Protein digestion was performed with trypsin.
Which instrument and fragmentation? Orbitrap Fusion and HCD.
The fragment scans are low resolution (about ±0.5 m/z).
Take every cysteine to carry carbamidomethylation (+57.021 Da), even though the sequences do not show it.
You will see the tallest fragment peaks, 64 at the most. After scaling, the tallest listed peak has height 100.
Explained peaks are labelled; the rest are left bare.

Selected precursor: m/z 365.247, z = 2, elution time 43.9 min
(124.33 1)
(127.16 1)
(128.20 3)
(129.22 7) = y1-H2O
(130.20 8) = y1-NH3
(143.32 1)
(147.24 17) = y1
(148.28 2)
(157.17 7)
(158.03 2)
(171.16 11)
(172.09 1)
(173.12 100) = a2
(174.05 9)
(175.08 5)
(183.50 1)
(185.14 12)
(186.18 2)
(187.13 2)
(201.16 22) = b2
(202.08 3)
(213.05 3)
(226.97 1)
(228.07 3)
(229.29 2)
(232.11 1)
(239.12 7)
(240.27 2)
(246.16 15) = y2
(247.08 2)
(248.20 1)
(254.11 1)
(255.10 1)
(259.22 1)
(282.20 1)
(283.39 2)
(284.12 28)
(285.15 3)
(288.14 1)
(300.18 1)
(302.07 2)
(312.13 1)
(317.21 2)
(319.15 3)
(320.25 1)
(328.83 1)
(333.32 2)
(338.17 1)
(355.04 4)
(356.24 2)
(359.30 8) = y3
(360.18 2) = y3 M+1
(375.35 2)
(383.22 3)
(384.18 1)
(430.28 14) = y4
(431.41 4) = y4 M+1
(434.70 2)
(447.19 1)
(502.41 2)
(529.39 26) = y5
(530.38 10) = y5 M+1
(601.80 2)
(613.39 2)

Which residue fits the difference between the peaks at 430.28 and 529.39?
Peak-to-peak difference 99.11; matches valine (V), residue mass 99.07.

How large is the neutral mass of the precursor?
Taking the proton mass 1.00728 off the m/z and then multiplying by 2 gives 728.479 Da.

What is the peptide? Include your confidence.
SLVALVK
Posterior probability: 0.95

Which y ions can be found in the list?
y1, y2, y3, y4 and y5.

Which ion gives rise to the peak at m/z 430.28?
m/z 430.28 is y4: the last 4 residues (ALVK), charge 1+.

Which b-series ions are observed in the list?
b2.

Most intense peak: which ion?
Assignment for m/z 173.12: a2, i.e. the first 2 residues (SL), charge 1+, minus CO.